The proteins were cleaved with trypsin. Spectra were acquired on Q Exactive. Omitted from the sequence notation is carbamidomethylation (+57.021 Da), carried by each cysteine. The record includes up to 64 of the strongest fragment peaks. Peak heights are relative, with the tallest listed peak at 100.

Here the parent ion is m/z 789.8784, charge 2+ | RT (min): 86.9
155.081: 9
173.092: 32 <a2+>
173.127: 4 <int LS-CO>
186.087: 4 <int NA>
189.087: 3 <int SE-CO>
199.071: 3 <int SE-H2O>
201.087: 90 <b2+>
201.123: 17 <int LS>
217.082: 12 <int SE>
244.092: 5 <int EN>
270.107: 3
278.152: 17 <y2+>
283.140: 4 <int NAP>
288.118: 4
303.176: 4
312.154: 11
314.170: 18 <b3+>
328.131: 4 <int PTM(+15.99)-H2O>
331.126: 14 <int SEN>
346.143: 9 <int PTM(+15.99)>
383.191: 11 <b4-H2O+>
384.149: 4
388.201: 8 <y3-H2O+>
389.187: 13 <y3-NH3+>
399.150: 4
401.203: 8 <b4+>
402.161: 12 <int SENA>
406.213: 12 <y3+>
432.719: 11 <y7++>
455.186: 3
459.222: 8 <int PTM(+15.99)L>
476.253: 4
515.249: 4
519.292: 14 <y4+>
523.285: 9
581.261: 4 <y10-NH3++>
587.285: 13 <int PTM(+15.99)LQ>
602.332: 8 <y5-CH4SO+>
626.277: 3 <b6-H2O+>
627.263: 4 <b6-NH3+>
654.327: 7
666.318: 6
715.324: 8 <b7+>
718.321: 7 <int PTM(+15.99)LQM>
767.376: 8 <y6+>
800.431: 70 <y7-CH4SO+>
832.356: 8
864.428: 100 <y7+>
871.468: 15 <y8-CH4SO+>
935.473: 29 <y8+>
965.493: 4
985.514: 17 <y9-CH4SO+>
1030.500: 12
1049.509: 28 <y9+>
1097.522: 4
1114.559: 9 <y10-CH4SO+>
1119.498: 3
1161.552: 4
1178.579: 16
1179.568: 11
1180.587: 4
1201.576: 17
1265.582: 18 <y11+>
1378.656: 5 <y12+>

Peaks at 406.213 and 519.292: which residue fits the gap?
Difference 113.079, in line with leucine or isoleucine (L/I) (residue mass 113.084).

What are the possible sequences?
AELSENAPTM(+15.99)LQMK (very high, 99%)

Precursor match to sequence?
By calculation the m/z is 789.8787, which means an error of -0.4 ppm.

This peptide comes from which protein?
Polyribonucleotide nucleotidyltransferase (pnp, Q9HV59), residues 547 to 560.

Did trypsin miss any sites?
Zero.